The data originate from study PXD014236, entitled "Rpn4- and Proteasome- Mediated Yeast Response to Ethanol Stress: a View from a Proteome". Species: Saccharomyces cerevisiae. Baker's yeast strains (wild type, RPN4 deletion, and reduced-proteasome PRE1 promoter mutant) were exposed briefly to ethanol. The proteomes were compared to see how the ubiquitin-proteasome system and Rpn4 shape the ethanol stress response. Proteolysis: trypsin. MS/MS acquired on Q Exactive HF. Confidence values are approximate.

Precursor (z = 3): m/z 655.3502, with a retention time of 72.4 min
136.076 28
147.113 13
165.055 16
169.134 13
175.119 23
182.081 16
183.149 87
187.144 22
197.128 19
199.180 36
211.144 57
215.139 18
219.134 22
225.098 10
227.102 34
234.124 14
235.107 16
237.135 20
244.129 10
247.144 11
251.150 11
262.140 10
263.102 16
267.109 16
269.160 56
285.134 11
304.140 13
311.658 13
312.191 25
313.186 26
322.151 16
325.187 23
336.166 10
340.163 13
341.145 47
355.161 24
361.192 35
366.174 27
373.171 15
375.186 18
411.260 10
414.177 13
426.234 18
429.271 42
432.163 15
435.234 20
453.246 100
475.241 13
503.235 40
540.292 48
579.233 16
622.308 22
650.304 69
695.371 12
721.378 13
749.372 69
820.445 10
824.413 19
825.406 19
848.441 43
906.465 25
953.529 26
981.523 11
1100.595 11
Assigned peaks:
ion	m/z
y2	269.160
y4	453.246
y8	906.465
b2	237.135
b3	366.174
b4	503.235
b5	650.304
b6	749.372
b6 2+	375.186
b7	848.441
y2-H2O	251.150
y4-H2O	435.234
a4	475.241
a5	622.308
a6	721.378
a7	820.445
internal PSH-H2O	304.140
internal PSH	322.151
internal NIP	325.187
internal PEN	341.145
internal EHF	414.177
Match: VHEHFVVPIPENIPSHL (prob. 99%)
Backbone bonds with an ion: 9 of 16; Measured neutral mass: 1963.029 Da; Order not shown by the fragments: V1-H2, P8-I9, P10-I13, P14-S15, H16-L17